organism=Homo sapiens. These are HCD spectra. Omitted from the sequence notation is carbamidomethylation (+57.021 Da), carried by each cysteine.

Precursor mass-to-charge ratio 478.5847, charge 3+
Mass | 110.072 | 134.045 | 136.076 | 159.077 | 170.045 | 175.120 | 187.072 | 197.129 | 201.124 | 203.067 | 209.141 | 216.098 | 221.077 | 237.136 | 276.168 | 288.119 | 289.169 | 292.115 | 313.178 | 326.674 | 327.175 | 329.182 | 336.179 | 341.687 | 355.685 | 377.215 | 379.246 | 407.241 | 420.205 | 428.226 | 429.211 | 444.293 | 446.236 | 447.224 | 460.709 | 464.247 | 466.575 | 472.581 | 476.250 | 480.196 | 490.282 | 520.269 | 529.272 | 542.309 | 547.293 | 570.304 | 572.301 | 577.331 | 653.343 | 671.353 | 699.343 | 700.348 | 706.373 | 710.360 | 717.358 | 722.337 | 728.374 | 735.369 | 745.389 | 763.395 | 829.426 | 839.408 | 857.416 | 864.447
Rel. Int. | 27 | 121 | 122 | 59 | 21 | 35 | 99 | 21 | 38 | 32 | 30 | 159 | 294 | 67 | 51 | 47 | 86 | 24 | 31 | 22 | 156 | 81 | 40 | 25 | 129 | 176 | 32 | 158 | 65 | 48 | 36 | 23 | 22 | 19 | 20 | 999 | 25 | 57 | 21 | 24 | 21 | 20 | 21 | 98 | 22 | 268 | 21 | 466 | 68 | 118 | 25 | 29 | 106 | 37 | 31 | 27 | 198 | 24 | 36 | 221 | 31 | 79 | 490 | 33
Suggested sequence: HVGLYTGEISTTR (confidence 0.99)
Modified residues: none
Chemical formula: C62H100N18O21
Precursor error: +0.9 ppm
Intensity explained: 80%
Cleavages seen: 10 of 12
Protein match: Protocadherin alpha-12 (PCDHA12, Q9UN75)
Protein's organism: Homo sapiens
Residues the ladder does not order: H1-V2, G3-L4
Fragment ions:
y1+	175.120
y2+	276.168
y3+	377.215
y4+	464.247
y5+	577.331
y5++	289.169
y6+	706.373
y7+	763.395
y8+	864.447
b2+	237.136
b4+	407.241
b5+	570.304
b6+	671.353
b6++	336.179
b7+	728.374
b8+	857.416
b8++	429.211
b10++	529.272
y4-H2O+	446.236
y4-NH3+	447.224
y7-H2O+	745.389
b6-H2O+	653.343
b6-H2O++	327.175
b7-H2O+	710.360
b7-H2O++	355.685
b8-H2O+	839.408
b8-H2O++	420.205
b10-H2O++	520.269
a2+	209.141
a4+	379.246
a5+	542.309
a8+	829.426
precursor-H2O+++	472.581
internal TG	159.077
internal GE	187.072
internal IS	201.124
internal TGE	288.119
immonium H	110.072
immonium Y	136.076